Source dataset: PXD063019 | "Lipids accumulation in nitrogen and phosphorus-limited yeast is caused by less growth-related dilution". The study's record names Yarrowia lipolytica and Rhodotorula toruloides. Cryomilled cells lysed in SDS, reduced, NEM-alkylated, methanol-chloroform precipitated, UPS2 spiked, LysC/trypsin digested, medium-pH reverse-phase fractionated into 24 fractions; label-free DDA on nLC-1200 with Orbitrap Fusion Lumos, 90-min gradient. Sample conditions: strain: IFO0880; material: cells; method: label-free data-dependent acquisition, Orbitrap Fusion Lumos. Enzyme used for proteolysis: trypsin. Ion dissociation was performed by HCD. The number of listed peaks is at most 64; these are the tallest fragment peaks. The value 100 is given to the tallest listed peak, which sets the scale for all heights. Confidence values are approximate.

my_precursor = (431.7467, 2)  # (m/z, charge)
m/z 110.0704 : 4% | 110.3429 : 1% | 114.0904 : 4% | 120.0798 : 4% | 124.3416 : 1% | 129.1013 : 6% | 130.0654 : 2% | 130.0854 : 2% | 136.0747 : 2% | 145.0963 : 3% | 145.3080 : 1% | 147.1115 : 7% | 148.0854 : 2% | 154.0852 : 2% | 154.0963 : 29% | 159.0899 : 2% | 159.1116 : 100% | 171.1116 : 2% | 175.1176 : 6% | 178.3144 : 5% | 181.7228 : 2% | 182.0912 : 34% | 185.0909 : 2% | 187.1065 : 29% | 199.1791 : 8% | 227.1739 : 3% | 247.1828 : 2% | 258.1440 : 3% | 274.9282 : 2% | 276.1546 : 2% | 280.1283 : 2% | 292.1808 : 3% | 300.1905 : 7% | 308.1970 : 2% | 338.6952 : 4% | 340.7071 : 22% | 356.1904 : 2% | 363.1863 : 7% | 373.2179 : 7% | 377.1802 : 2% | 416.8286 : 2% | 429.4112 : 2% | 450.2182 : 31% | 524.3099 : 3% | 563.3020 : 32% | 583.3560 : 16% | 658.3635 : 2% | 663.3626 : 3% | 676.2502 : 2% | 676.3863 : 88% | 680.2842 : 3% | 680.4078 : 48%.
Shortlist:
#1 SVLLSSEK	0.99
Matched intensity: 59%
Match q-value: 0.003
Termini: one end was not made by the enzyme
Residues whose order the peaks leave open: S1-V2
Ions assigned:
147.1115,y1
276.1546,y2
363.1863,y3
450.2182,y4
563.3020,y5
676.3863,y6
338.6952,y6^2
187.1065,b2
300.1905,b3
129.1013,y1-H2O
130.0854,y1-NH3
258.1440,y2-H2O
159.1116,a2
199.1791,int LL-CO
227.1739,int LL